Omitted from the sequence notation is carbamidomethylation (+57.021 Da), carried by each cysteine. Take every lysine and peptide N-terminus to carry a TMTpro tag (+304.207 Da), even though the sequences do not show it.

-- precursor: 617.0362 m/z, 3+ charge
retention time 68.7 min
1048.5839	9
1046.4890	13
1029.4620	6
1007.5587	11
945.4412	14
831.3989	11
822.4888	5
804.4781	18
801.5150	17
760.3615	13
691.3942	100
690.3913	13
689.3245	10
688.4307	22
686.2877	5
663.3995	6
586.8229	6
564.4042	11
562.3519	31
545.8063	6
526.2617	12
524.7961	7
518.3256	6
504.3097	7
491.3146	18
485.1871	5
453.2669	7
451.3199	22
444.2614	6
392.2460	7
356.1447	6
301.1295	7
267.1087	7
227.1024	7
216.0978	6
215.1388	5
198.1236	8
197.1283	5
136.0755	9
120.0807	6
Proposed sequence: AAAVALPEEELK (near certain)
Chemical formula: C71[13C]14H143N15[15N]4O25; Calculated monoisotopic mass: 1848.0854 Da; Mass error: +0.8 ppm; Matched intensity: 26%; Bond coverage: 6 of 11; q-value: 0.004; Measured neutral mass: 1848.087 Da; Residues whose order the peaks leave open: A1-A3, V4-A5, P7-E8
What each peak is: {"int. PEE": 356.1447, "y(1)+": 451.3199, "int. PEEE": 485.1871, "b(3)+": 518.3256, "y(6)++": 524.7961, "y(2)+": 564.4042, "b(5)+": 688.4307, "b(6)+": 801.5150, "y(4)-H2O+": 804.4781, "y(4)+": 822.4888, "y(6)+": 1048.5839}

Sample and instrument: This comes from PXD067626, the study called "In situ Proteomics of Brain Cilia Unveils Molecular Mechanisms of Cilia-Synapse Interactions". Biological source: Mus musculus. Experimental condition: extract: streptavidin-enriched biotinylated proteins; fraction: fraction 3. Peptides were produced with trypsin as the protease. The method of fragmentation was HCD.